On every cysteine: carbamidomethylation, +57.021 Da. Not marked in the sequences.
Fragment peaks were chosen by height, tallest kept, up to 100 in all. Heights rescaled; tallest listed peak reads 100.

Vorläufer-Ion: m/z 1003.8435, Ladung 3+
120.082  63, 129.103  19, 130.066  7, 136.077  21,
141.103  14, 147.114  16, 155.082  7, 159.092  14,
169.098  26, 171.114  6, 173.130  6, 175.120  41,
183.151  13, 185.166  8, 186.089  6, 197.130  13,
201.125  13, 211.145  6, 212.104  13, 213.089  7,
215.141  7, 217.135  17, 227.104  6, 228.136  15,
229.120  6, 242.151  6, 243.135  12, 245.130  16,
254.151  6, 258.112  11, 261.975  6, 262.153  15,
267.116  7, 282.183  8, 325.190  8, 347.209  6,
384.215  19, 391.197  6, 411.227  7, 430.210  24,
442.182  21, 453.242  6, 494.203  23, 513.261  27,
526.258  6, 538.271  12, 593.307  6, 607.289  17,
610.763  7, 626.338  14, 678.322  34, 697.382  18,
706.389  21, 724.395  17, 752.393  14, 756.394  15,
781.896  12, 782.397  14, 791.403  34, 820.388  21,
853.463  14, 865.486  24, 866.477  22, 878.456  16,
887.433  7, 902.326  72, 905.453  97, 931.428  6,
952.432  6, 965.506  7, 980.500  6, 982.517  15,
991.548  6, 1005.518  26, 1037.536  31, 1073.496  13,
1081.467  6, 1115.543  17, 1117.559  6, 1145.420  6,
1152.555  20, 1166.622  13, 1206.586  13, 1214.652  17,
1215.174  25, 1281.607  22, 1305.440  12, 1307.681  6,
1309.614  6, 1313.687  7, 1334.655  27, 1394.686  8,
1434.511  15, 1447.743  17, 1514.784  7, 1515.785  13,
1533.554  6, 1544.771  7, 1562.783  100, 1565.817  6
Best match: [Formyl]-QEAHLALNPFGQIPALEDGDLTLFESR, 0.90
Explained intensity: 56%
Bonds covered: 20 of 26
Neutral mass: 3008.509 Da
Ions assigned: 120.082 = imm(F); 141.103 = internal PA-CO; 169.098 = internal PA; 175.120 = y1; 183.151 = internal IP-CO; 186.089 = internal GQ; 197.130 = internal LT-H2O; 201.125 = internal DL-CO; 211.145 = internal IP; 212.104 = internal NP; 215.141 = internal LT; 228.136 = internal LN; 229.120 = internal DL; 242.151 = internal QI; 243.135 = internal LE; 245.130 = y2-NH3; 258.112 = a2; 262.153 = y2; 282.183 = internal IPA; 325.190 = internal LNP; 391.197 = y3; 411.227 = internal PALE; 430.210 = internal PFGQ; 494.203 = b4; 526.258 = internal PALED; 538.271 = y4; 607.289 = b5; 678.322 = b6; 752.393 = y6; 781.896 = y14 2+; 782.397 = y14 2+ 13C; 791.403 = b7; 865.486 = y7; 887.433 = b8-H2O; 905.453 = b8; 980.500 = y8; 1037.536 = y9; 1152.555 = y10; 1166.622 = y21 2+; 1206.586 = b11; 1281.607 = y11; 1334.655 = b12; 1394.686 = y12; 1447.743 = b13; 1544.771 = b14; 1562.783 = y14

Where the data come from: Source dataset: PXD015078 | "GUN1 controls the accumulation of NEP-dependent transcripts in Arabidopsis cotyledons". Sampled organism(s): Arabidopsis thaliana. Conditions of this sample: strain: Col-0; genotype: wild type; material: seedlings (cotyledons); treatment: lincomycin; time: 6 days after sowing; extract: soluble protein fraction. Protease used: trypsin. MS instrument: Q Exactive.